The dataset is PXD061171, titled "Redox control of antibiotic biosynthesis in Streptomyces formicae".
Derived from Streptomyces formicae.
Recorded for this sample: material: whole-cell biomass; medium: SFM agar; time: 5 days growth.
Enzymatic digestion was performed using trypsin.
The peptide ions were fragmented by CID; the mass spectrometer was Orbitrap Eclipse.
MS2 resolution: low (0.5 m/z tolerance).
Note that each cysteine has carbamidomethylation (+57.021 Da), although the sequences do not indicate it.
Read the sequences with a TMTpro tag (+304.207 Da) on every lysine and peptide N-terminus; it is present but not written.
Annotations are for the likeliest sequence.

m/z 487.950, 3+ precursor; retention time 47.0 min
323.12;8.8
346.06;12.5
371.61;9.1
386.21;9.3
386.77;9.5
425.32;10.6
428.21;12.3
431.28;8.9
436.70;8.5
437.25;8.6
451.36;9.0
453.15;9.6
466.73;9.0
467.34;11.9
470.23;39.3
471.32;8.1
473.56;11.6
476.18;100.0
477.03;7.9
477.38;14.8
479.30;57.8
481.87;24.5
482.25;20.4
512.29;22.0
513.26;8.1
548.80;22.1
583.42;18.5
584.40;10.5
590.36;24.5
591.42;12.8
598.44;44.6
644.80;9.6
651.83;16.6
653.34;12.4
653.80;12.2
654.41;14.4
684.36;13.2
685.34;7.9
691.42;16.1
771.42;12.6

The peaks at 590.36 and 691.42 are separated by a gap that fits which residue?
Gap of 101.06 observed, consistent with residue mass 101.05 for threonine (T).

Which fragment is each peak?
y7²⁺ = 386.21, y3 = 425.32, y8²⁺ = 436.70, b7²⁺ = 476.18, parent-H2O³⁺ = 482.25, y4 = 512.29, y4 M+1 = 513.26, y5 = 583.42, b3 = 590.36, y6 = 684.36, b4 = 691.42, y7 = 771.42

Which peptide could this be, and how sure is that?
TALTSTASHIR (firm)

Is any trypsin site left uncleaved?
The peptide contains none.

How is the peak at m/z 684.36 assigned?
m/z: 684.36 | Ion: y6 | Description: the last 6 residues (TASHIR), charge 1+

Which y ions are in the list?
y3, y4, y5, y6, y7 and y8.